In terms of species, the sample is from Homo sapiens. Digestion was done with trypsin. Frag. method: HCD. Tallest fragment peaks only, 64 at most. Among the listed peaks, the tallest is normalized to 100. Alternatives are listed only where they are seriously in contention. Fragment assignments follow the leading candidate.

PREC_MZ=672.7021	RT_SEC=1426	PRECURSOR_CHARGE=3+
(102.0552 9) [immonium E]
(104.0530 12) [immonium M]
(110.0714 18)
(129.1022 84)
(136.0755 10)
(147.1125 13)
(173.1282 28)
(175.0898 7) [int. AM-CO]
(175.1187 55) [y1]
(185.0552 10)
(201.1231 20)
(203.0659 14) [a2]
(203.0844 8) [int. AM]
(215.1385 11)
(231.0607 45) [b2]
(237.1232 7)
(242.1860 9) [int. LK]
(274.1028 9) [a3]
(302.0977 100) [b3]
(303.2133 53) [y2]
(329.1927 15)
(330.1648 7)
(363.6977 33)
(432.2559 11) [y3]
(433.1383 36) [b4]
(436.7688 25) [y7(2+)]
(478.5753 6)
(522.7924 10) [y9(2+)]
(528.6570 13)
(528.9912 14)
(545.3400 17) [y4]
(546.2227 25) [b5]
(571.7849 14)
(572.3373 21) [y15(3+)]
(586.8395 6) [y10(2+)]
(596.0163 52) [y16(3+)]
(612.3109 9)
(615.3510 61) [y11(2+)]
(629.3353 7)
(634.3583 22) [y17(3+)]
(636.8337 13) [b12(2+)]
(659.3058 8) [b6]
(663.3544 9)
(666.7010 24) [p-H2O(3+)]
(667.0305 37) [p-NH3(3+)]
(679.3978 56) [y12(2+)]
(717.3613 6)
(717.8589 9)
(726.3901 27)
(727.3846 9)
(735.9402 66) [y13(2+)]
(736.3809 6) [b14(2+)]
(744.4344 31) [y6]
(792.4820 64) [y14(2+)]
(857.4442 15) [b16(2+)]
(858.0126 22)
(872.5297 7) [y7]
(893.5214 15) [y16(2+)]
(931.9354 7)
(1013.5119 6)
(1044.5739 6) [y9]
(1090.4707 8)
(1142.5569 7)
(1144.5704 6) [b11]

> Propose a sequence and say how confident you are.
- DDAMLLKGKGDKAQIEKR, 99%